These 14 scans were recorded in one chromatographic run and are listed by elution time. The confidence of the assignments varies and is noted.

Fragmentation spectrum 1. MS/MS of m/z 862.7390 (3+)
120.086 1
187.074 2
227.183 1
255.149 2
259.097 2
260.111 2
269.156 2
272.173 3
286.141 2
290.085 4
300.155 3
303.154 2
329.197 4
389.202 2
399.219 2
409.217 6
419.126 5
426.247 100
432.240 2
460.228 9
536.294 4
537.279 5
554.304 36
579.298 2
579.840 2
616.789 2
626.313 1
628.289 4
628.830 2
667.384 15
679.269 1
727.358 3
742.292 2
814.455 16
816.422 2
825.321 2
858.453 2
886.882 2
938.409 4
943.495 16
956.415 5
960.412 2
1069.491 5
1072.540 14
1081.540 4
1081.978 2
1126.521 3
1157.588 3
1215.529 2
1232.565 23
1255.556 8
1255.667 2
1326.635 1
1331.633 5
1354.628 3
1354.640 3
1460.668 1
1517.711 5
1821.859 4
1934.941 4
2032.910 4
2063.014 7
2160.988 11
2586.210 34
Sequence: YRS(ph)APSTLLGEVC(cam)EEFLQPGPR (confidence 90%); or YRSAPS(ph)TLLGEVC(cam)EEFLQPGPR (confidence 10%)
Localization is not certain.
Modifications: phosphorylation on S3 and carbamidomethylation on C13
Formula: C110H173N30O38PS
Residues whose order the peaks leave open: Y1-S6, T7-L8, P21-R22
Peak annotations, assuming the first: 426.247 y4 | 554.304 y5 | 2586.210 parent | 1232.565 y10 | 943.495 y8 | 814.455 y7 | 667.384 y6 | 1072.540 y9 | 2160.988 b18 | 460.228 b4-H3PO4 | 1255.556 b11 | 2063.014 b18-H3PO4 | 409.217 y4-NH3 | 1069.491 b9 | 1517.711 y13 | 956.415 b8 | 1331.633 y11 | 537.279 y5-NH3 | 419.126 int. C(cam)EE | 938.409 b8-H2O | 1821.859 b16-H3PO4 | 628.289 b11 2+ | 329.197 y3 | 2032.910 b17 | 1934.941 b17-H3PO4 | 300.155 int. LGE | 1157.588 b11-H3PO4 | 272.173 y2 | 1354.640 b12 | 1126.521 b10 | 960.412 b16 2+ | 825.321 b7-H2O | 286.141 int. PST | 858.453 b8-H3PO4 | 399.219 y7-NH3 2+ | 886.882 b15 2+ | 628.830 b12-H3PO4 2+ | 1215.529 y10-NH3 | 255.149 y2-NH3 | 579.298 b11-H3PO4 2+ | 616.789 y10 2+ | 742.292 b6 | 1326.635 a12 | 1460.668 y12

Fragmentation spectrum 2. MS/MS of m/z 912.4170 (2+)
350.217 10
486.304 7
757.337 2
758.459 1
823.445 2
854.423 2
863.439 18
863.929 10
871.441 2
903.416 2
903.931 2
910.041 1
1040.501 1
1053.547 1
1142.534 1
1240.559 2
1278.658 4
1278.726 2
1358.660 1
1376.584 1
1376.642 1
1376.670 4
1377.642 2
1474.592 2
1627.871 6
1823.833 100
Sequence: VLHPQLS(ph)GQMS(ph)PLTR (confidence 90%)
Modifications: phosphorylation on S7 and phosphorylation on S11
Formula: C72H124N22O27P2S
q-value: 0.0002
Residues whose order the peaks leave open: V1-H3, P4-Q9, M10-S11, P12-R15
Peak annotations: 1823.833 parent | 863.439 parent-H3PO4 2+ | 350.217 b3 | 486.304 y4 | 871.441 y8-H3PO4 | 903.416 parent-H2O 2+ | 1474.592 y12 | 1240.559 b11-H3PO4 | 1377.642 y12-H3PO4 iso1 | 1376.642 y12-H3PO4 | 1040.501 b9

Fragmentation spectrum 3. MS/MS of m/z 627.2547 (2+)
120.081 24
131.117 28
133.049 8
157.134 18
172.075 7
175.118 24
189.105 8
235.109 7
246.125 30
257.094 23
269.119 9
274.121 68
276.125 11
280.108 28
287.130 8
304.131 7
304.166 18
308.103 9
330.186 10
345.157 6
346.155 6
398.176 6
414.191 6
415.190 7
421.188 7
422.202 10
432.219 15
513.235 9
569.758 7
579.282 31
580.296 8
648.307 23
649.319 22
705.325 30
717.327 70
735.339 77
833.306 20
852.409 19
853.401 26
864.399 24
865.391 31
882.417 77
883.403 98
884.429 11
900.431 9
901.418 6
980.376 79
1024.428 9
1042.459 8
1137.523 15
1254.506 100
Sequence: LC(cam)FSS(ph)FQER (confidence 95%)
Modifications: carbamidomethylation on C2 and phosphorylation on S5
Formula: C51H77N14O19PS
Residues whose order the peaks leave open: L1-C2, S4-S5
Peak annotations: 980.376 y7 | 735.339 y6-H3PO4 | 882.417 y7-H3PO4 | 274.121 b2 | 579.282 y4 | 246.125 a2 | 280.108 int. C(cam)F-CO | 175.118 y1 | 120.081 Imm-F | 648.307 y5-H3PO4 | 833.306 y6 | 304.166 y2 | 432.219 y3 | 308.103 int. C(cam)F | 287.130 y2-NH3 | 1042.459 y8-H3PO4 | 415.190 y3-NH3 | 421.188 b3

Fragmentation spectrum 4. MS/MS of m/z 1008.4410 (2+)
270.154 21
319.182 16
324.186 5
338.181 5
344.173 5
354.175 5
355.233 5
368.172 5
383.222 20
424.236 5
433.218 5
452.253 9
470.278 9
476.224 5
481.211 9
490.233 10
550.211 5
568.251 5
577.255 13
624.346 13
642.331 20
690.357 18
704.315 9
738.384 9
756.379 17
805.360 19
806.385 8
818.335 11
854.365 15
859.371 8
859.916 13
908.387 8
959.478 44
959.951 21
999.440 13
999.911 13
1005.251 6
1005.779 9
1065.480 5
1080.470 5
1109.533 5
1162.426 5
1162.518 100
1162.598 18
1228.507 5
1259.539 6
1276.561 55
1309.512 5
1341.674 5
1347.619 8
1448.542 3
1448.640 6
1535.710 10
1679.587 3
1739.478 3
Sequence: S(ph)LSLSTANPEMDISGNSGR (confidence 55%); or SLS(ph)LSTANPEMDISGNSGR (confidence 40%); or SLSLS(ph)TANPEMDISGNSGR (confidence 5%)
Localization is not certain.
Peak annotations, assuming the first: 1162.518 y11 | 1276.561 y12 | 383.222 b4-H3PO4 | 690.357 y7 | 756.379 b8-H3PO4 | 854.365 b8 | 999.911 parent-NH3 2+ | 999.440 parent-H2O 2+ | 490.233 y5 | 1535.710 y15 | 481.211 b4 | 1347.619 y13 | 1259.539 y12-NH3 | 1448.640 y14 | 433.218 y4 | 568.251 b5 | 1065.480 y10 | 1080.470 b10 | 1309.512 b12-NH3

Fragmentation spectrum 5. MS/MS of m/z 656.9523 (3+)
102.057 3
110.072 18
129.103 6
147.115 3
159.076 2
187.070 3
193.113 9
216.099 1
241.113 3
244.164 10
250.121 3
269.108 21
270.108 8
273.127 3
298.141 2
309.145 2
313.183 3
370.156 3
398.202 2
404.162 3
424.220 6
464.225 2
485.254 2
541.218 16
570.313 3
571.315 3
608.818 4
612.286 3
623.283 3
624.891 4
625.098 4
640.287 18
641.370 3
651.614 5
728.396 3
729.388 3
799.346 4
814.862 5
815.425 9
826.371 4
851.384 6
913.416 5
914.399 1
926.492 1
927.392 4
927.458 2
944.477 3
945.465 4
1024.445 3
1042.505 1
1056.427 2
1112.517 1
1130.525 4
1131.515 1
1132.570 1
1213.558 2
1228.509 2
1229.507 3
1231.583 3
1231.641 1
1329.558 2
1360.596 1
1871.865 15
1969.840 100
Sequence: HMTNGVTGEESSAKES(ph)PK (confidence 95%)
Modifications: phosphorylation on S16
Formula: C76H126N23O34PS
Residues whose order the peaks leave open: H1-M2, N4-G5, G8-E9, S12-S16
Peak annotations: 269.108 b2 | 110.072 Imm-H | 640.287 b6 | 541.218 b5 | 244.164 y2 | 815.425 y8-H3PO4 | 129.103 y1-H2O | 913.416 y8 | 927.392 b9 | 1130.525 y11-H3PO4 | 826.371 y7 | 370.156 b3 | 313.183 y3-H3PO4 | 728.396 y7-H3PO4 | 641.370 y6-H3PO4 | 1024.445 y9-H2O | 404.162 int. MTNG | 241.113 a2 | 944.477 y9-H3PO4 | 1231.583 y12-H3PO4 | 147.115 y1 | 1229.507 y11 iso1 | 1228.509 y11 | 1329.558 y12 | 1056.427 b10

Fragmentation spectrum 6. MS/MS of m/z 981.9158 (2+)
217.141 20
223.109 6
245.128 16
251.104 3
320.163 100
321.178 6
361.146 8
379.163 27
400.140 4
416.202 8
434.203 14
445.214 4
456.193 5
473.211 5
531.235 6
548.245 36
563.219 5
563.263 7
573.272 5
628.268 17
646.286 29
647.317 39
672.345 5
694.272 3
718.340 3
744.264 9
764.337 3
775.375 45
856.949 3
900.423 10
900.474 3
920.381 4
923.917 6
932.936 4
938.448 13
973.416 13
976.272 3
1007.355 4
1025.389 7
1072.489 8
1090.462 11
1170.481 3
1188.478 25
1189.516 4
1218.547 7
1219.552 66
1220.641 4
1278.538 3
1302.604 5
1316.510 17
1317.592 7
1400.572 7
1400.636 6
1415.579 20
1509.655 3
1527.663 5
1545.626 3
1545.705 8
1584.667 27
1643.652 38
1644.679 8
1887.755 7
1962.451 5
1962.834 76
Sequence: YSQPST(ph)PPSYGAVGGNPFG (confidence 80%); or YSQPS(ph)TPPSYGAVGGNPFG (confidence 20%)
Localization is not certain.
Peak annotations, assuming the first: 320.163 y3 | 1962.834 parent | 1219.552 y13 | 775.375 y9 | 647.317 y7 | 1643.652 b16 | 548.245 y6 | 646.286 b6-H3PO4 | 1584.667 y16 | 379.163 b3 | 1188.478 b10 | 1415.579 b13 | 1316.510 b12 | 245.128 int. PF | 434.203 y4 | 973.416 parent-NH3 2+ | 938.448 y10 | 744.264 b6 | 1545.705 b16-H3PO4 | 361.146 b3-H2O | 1317.592 b13-H3PO4 | 1025.389 b9 | 1218.547 b12-H3PO4 | 1400.572 y14 | 223.109 y2 | 1302.604 y14-H3PO4 | 932.936 parent-H3PO4 2+ | 251.104 b2 | 718.340 y8

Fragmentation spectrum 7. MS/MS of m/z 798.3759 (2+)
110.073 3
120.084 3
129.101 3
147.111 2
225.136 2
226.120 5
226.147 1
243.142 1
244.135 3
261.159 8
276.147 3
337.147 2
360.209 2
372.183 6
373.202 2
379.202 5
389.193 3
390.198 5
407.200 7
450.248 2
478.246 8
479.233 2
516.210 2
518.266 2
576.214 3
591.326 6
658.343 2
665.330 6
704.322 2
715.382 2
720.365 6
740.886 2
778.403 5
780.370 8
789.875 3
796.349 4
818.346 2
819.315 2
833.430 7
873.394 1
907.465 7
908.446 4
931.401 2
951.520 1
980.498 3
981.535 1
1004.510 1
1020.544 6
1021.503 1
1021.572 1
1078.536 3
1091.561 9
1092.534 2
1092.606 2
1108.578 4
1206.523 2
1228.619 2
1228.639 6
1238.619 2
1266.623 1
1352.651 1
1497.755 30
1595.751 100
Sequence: S(ph)LSHALEIFQENK (confidence 95%)
Modifications: phosphorylation on S1
Formula: C67H107N18O25P
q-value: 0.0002
Residues whose order the peaks leave open: S1-L2
Peak annotations: 1595.751 parent | 1091.561 y9 | 478.246 b5-H3PO4 | 261.159 y2 | 907.465 y7 | 407.200 b4-H3PO4 | 1020.544 y8 | 1228.639 y10 | 591.326 b6-H3PO4 | 665.330 y5 | 720.365 b7-H3PO4 | 372.183 y3-H2O | 390.198 y3 | 778.403 y6 | 1108.578 b10-H3PO4 | 110.073 Imm-H | 789.875 parent-NH3 2+ | 120.084 Imm-F | 244.135 y2-NH3 | 576.214 b5 | 518.266 y4 | 147.111 y1 | 658.343 y11 2+ | 818.346 b7

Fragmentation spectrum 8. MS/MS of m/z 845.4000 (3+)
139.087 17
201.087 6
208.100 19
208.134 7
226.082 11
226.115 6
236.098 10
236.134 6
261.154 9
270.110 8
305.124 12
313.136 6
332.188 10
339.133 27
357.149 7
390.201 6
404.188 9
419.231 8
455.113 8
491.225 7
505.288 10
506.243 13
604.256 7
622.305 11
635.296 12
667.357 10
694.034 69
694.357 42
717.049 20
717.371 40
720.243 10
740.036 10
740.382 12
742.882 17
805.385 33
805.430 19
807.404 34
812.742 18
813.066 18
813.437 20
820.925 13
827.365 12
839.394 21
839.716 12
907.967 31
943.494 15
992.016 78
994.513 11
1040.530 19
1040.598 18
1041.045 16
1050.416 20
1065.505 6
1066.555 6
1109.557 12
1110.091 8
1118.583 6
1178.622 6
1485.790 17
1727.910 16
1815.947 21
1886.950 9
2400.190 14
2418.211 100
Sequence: (ac)-ASSS(ph)PPASSRPPGPFALGLESSANK (confidence 55%); or (ac)-ASS(ph)SPPASSRPPGPFALGLESSANK (confidence 35%); or (ac)-AS(ph)SSPPASSRPPGPFALGLESSANK (confidence 10%)
Localization is not certain.
Peak annotations, assuming the first: 992.016 y20 2+ | 694.357 y14 2+ | 805.385 y8 | 907.967 y18 2+ | 839.394 parent-H2O 3+ | 1050.416 b10 | 1040.530 y21 2+ | 812.742 parent-H3PO4 3+ | 742.882 y15 2+ | 1727.910 y17 | 943.494 y19 2+ | 820.925 y16 2+ | 635.296 y6 | 839.716 parent-NH3 3+ | 720.243 b7 | 332.188 y3 | 261.154 y2 | 455.113 b4 | 270.110 b3-H2O | 419.231 y4 | 201.087 b2 | 1118.583 y11-H2O

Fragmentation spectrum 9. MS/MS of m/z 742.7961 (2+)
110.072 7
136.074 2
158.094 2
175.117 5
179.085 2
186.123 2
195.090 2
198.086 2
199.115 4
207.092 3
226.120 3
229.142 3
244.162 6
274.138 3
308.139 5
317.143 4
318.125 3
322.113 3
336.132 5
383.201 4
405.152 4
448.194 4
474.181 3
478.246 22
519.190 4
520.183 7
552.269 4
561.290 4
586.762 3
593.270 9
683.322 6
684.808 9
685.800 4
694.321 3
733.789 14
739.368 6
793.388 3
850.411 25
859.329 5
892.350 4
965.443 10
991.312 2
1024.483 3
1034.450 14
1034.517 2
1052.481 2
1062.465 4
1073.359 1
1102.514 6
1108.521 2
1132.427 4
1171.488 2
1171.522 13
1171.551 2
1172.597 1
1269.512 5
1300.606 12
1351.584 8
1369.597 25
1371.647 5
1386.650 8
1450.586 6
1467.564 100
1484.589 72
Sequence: QSHS(ph)DGSLDTMAR (confidence 99%)
Modifications: phosphorylation on S4
Formula: C54H90N19O26PS
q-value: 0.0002
Residues whose order the peaks leave open: Q1-S2, S7-L8, T10-A12
Peak annotations: 1484.589 parent | 850.411 y8 | 478.246 y4 | 733.789 parent-H2O 2+ | 1034.450 y10-H3PO4 | 1171.522 y11-H3PO4 | 965.443 y9 | 593.270 y5 | 110.072 Imm-H | 175.117 y1 | 1269.512 y11 | 336.132 b3-NH3 | 1132.427 y10 | 793.388 y7 | 158.094 y1-NH3 | 198.086 b2-H2O

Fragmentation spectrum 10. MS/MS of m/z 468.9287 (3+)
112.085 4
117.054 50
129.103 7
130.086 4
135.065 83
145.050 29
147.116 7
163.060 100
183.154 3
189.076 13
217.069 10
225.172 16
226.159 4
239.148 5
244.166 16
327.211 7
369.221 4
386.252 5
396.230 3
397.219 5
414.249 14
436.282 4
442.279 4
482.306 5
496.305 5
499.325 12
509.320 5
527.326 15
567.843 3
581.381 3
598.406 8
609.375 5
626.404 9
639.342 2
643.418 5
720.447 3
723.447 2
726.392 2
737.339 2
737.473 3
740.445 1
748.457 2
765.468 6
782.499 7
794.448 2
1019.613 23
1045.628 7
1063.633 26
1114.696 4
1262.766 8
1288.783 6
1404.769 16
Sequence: RLGSLVRPTT(ph)PK (confidence 75%); or RLGSLVRPT(ph)TPK (confidence 25%)
Localization is not certain.
Peak annotations, assuming the first: 1063.633 b10-H3PO4 | 1404.769 parent | 244.166 y2 | 527.326 b5 | 414.249 b4 | 626.404 b6 | 598.406 a6 | 782.499 b7 | 129.103 y1-H2O | 327.211 b3 | 765.468 b7-NH3 | 509.320 b5-H2O | 386.252 a4 | 609.375 b6-NH3 | 397.219 b4-NH3 | 130.086 y1-NH3 | 396.230 b4-H2O

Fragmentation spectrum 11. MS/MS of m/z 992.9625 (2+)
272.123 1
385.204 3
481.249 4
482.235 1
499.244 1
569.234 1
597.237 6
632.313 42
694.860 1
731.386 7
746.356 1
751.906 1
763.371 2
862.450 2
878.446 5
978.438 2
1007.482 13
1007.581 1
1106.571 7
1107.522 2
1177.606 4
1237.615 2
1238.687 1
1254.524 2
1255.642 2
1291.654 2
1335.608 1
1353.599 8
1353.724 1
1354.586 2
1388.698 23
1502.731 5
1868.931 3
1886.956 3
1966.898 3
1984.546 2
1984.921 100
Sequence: TTS(ph)LNPNAVEFVPSC(cam)LR (confidence 40%); or T(ph)TSLNPNAVEFVPSC(cam)LR (confidence 35%); or TT(ph)SLNPNAVEFVPSC(cam)LR (confidence 25%)
Localization is not certain.
Peak annotations, assuming the first: 1984.921 parent | 632.313 y5 | 1388.698 y12 | 1007.482 y8 | 1353.599 b12 | 731.386 y6 | 1106.571 y9 | 597.237 b5 | 878.446 y7 | 1502.731 y13 | 1177.606 y10 | 385.204 b4-H3PO4 | 978.438 b9 | 1254.524 b11 | 1291.654 y11 | 1255.642 b12-H3PO4 | 499.244 b5-H3PO4 | 694.860 y12 2+ | 1335.608 b12-H2O | 272.123 b3-H3PO4 | 569.234 a5

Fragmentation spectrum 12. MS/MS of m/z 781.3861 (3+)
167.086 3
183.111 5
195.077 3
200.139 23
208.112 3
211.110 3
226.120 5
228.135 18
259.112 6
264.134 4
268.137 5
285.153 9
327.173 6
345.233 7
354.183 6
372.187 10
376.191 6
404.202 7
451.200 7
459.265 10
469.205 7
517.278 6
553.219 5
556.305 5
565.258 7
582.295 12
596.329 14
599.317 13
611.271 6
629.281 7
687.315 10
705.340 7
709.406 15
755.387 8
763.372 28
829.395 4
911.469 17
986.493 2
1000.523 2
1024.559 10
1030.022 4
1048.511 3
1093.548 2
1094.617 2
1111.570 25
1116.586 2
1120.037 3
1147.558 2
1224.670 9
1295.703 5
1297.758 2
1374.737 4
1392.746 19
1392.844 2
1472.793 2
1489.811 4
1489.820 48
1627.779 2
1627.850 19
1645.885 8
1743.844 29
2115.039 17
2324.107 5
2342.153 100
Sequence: NLGSNISS(ph)PPALSLSDLHNLGR (confidence 90%); or NLGSNIS(ph)SPPALSLSDLHNLGR (confidence 5%)
Localization is not certain.
Modifications: phosphorylation on S8
Formula: C96H161N30O36P
Residues whose order the peaks leave open: N1-L2, N5-I6, S7-S8, S15-D16, N19-R22
Peak annotations, assuming the first: 2342.153 parent | 1743.844 y16 | 1111.570 y10 | 200.139 a2 | 1392.746 y13 | 228.135 b2 | 2115.039 y20 | 911.469 y8 | 709.406 y6 | 596.329 y5 | 599.317 b6 | 582.295 b6-NH3 | 372.187 b4 | 459.265 y4 | 1024.559 y9 | 1224.670 y11 | 285.153 b3 | 1645.885 y16-H3PO4 | 469.205 b5-NH3 | 404.202 y7-NH3 2+ | 354.183 b4-H2O | 556.305 y10 2+ | 1295.703 y12 | 1489.811 y14 | 1374.737 y13-H2O | 211.110 b2-NH3 | 1472.793 y14-NH3

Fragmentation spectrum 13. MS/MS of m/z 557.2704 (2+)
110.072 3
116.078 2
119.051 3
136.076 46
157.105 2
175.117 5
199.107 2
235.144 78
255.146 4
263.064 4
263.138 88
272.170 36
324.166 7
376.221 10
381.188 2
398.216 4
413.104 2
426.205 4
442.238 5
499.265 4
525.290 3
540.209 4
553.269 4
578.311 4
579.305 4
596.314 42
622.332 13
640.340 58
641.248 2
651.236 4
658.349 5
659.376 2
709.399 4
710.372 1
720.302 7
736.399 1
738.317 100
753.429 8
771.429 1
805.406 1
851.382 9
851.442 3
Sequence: VYIPTTS(ph)PR (confidence 90%); or VYIPTT(ph)SPR (confidence 5%)
Localization is not certain.
Modifications: phosphorylation on S7
Formula: C47H77N12O17P
Residues whose order the peaks leave open: V1-Y2, P4-T5, T6-S7
Peak annotations, assuming the first: 738.317 y6 | 263.138 b2 | 235.144 a2 | 640.340 y6-H3PO4 | 136.076 Imm-Y | 272.170 y2 | 376.221 b3 | 851.382 y7 | 753.429 y7-H3PO4 | 720.302 y6-H2O | 442.238 y4-H3PO4 | 175.117 y1 | 540.209 y4 | 255.146 y2-NH3 | 426.205 y7 2+ | 199.107 int. PT

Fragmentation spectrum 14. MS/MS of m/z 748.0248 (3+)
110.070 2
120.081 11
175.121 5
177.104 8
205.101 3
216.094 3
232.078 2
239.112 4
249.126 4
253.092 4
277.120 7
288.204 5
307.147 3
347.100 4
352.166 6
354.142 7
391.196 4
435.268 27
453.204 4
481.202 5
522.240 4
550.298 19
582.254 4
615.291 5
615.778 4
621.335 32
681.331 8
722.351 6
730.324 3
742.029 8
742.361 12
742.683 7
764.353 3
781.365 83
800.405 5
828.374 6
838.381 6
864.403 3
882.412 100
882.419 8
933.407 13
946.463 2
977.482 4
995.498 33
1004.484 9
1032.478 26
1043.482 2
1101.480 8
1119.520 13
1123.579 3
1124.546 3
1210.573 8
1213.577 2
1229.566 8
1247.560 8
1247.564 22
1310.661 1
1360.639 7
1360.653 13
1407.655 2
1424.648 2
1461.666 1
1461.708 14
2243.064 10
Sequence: GFFEVTHDVSQLTC(cam)ADFLR (confidence 99%)
Modifications: carbamidomethylation on C14
Formula: C100H148N26O31S
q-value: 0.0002
Residues whose order the peaks leave open: G1-F2, V5-T6, H7-D8
Peak annotations: 882.412 y7 | 781.365 y6 | 995.498 y8 | 621.335 y5 | 435.268 y3 | 1032.478 b9 | 1247.564 b11 | 550.298 y4 | 1461.708 b13 | 933.407 b8 | 1119.520 b10 | 1360.653 b12 | 742.361 parent-NH3 3+ | 120.081 Imm-F | 1004.484 a9 | 1210.573 y10 | 177.104 a2 | 681.331 b6 | 1101.480 b10-H2O | 1229.566 b11-H2O | 742.029 parent-H2O 3+ | 277.120 int. FE | 354.142 int. THD | 722.351 b13-H2O 2+ | 838.381 b15-NH3 2+ | 352.166 b3 | 175.121 y1 | 615.291 b11-H2O 2+ | 288.204 y2 | 481.202 b4 | 347.100 int. C(cam)AD | 239.112 int. TH | 615.778 b11-NH3 2+ | 253.092 int. HD | 977.482 y8-H2O | 764.353 y6-NH3 | 205.101 b2 | 864.403 y7-H2O | 1407.655 y12-NH3 | 110.070 Imm-H

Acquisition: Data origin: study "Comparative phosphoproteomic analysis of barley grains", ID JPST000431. Recorded for this sample: organism: Hordeum vulgare; material: seed embryo; extract: phosphopeptide enrichment (HAMMOC). Cleaved with trypsin. Measured on TripleTOF 5600.